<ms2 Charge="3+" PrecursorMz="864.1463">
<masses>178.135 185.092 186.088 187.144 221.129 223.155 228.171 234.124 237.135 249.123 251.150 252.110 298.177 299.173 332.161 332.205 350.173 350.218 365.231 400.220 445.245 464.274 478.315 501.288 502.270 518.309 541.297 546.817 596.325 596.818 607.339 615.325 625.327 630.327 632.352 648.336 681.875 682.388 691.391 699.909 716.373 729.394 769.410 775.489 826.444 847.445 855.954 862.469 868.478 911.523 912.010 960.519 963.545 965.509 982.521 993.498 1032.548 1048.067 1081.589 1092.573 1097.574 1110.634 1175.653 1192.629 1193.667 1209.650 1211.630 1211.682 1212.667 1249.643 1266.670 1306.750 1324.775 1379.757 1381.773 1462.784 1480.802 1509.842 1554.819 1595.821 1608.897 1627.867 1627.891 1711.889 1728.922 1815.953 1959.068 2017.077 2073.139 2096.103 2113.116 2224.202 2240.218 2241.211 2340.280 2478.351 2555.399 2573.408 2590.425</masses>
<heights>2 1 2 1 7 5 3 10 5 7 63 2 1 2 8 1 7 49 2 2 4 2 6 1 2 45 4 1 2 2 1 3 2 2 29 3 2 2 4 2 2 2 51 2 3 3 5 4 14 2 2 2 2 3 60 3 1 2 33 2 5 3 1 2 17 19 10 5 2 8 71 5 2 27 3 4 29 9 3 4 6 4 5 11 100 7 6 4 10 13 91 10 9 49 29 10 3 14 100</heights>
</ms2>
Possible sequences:
* LHVKPSISTFTLGQVNVHNPFVR, 0.99
PTMs: none
Monoisotopic mass: 2589.4180 Da
Error: -0.3 ppm
Matched intensity: 89%
Bond coverage: 16 of 22
Organism: Nematostella vectensis
Neutral mass: 2589.417 Da
Labelled peaks:
185.092 → int. PS
186.088 → int. GQ
221.129 → int. TF-CO
223.155 → a(2)
228.171 → int. VK
237.135 → int. HV
249.123 → int. TF
251.150 → b(2)
252.110 → int. HN
298.177 → int. PSI
299.173 → int. LGQ
332.161 → int. TFT-H2O
332.205 → b(3)-H2O
350.173 → int. TFT
350.218 → b(3)
365.231 → int. HVK
400.220 → int. TLGQ
478.315 → b(4)
501.288 → y(4)-NH3
518.309 → y(4)
541.297 → y(9)^2
546.817 → b(10)-H2O^2
596.818 → y(10)-NH3^2
615.325 → y(5)-NH3
625.327 → y(11)-NH3^2
632.352 → y(5)
681.875 → y(12)-NH3^2
682.388 → b(13)-H2O^2
691.391 → b(13)^2
769.410 → y(6)
775.489 → b(7)
855.954 → y(15)-H2O^2
868.478 → y(7)
911.523 → b(17)^2
982.521 → y(8)
1048.067 → y(19)-H2O^2
1081.589 → y(9)
1110.634 → b(10)
1192.629 → y(10)-NH3
1193.667 → b(11)-H2O
1209.650 → y(10)
1211.682 → b(11)
1249.643 → y(11)-NH3
1266.670 → y(11)
1306.750 → b(12)-H2O
1324.775 → b(12)
1379.757 → y(12)
1381.773 → b(13)
1462.784 → y(13)-H2O
1480.802 → y(13)
1509.842 → b(14)
1608.897 → b(15)
1627.867 → y(14)
1711.889 → y(15)-NH3
1728.922 → y(15)
1815.953 → y(16)
1959.068 → b(18)
2073.139 → b(19)
2096.103 → y(19)-NH3
2113.116 → y(19)
2224.202 → y(20)-NH3
2241.211 → y(20)
2340.280 → y(21)
2590.425 → p

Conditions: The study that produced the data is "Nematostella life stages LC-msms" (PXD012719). Organism: Nematostella vectensis. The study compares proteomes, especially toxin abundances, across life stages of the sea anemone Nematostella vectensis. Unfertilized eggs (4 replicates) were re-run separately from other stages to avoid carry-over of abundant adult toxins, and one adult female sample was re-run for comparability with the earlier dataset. Cleavage enzyme: trypsin. The instrument in this experiment was Q Exactive. Peaks come from MaxQuant's processed lists, in which most multiply charged fragments are given as 1+.